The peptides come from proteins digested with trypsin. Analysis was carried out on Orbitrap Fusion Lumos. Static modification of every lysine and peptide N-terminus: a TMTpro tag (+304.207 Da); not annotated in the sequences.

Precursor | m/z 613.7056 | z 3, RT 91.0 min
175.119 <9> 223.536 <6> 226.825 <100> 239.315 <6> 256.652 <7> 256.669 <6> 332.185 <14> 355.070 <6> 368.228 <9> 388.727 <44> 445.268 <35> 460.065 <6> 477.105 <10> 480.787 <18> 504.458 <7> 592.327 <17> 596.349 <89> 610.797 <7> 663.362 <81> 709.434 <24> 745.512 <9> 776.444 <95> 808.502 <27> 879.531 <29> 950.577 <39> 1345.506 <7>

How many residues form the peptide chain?
It contains 15 residues.

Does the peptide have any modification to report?
No reportable modification.

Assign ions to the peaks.
* 175.119 = y1 +R
* 596.349 = y5
* 709.434 = y6 +L
* 808.502 = y7 +V
* 879.531 = y8 +A
* 950.577 = y9 +A
* 592.327 = b3 +SEA
* 663.362 = b4 +A
* 776.444 = b5 +L
* 368.228 = y3-17

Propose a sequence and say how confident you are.
- SEAALLAAVLPNPLR | 99%

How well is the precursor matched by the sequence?
The computed m/z is 613.7056; the error is therefore 0.0 ppm.